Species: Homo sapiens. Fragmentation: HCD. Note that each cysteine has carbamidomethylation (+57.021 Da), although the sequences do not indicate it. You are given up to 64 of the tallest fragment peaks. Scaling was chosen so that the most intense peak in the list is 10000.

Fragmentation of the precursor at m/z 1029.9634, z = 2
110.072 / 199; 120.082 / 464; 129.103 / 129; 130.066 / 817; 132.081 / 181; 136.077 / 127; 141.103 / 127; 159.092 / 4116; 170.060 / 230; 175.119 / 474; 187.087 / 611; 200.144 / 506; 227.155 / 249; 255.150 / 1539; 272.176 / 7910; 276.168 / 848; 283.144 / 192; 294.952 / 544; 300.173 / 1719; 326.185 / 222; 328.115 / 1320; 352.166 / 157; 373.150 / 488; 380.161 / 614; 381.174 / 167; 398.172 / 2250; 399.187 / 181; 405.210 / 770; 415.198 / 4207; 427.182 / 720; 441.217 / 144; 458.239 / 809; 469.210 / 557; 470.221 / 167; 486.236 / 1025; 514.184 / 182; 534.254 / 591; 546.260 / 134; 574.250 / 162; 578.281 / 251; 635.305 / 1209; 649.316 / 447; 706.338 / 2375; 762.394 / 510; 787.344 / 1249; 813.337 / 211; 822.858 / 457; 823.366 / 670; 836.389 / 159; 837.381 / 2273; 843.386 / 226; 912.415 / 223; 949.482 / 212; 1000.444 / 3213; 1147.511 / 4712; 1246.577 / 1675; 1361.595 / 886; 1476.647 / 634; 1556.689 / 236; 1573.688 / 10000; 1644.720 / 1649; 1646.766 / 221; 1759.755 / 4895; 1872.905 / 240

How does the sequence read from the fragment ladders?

The neutral mass is 2057.912 Da for the 2+ precursor at m/z 1029.9634.

Reading from the C-terminal end, the y series starts at water plus a proton (19.018):
y1 175.119: +156.101 = R
y2 276.168: +101.049 = T
y3 405.210: +129.042 = E
y4 534.254: +129.044 = E
y5 635.305: +101.051 = T
y6 706.338: +71.033 = A
y7 837.381: +131.043 = M
y8 1000.444: +163.063 = Y
y9 1147.511: +147.067 = F
y10 1246.577: +99.066 = V
y11 1361.595: +115.018 = D
y13 1573.688: +212.093 = tentatively D + P, order unknown
y14 1644.720: +71.032 = A
y15 1759.755: +115.035 = D
Remaining mass between the last y ion and MH+: 299.16 = tentatively L/I + W, order unknown

From the N-terminus, the b series, with one proton (1.007) as its origin:
b2 300.173: +299.166 = tentatively L/I + W, order unknown
b3 415.198: +115.025 = D
b4 486.236: +71.038 = A
b? 813.337: +327.101 = an unresolved gap
b? 912.415: +99.078 = V

Together the steps give [299.166 Da]DA[212.093 Da]DVFYMATEETR, with each open stretch written as its mass.

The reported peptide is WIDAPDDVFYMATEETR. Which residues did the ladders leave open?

299.166 = WI (calculated 299.163)
212.093 = PD (calculated 212.080)
The whole peptide comes to 2057.904 Da, against 2057.912 measured.

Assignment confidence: firm
Peak identities:
120.082 → F immonium
136.077 → Y immonium
159.092 → W immonium
175.119 → y1
272.176 → a2
276.168 → y2
300.173 → b2
328.115 → int(PDD)
405.210 → y3
415.198 → b3
427.182 → int(PDDV)
458.239 → a4
486.236 → b4
534.254 → y4
574.250 → y9++
635.305 → y5
706.338 → y6
787.344 → y13++
813.337 → b7
822.858 → y14++
823.366 → y14++ isotope
837.381 → y7
912.415 → b8
1000.444 → y8
1147.511 → y9
1246.577 → y10
1361.595 → y11
1476.647 → y12
1573.688 → y13
1644.720 → y14
1759.755 → y15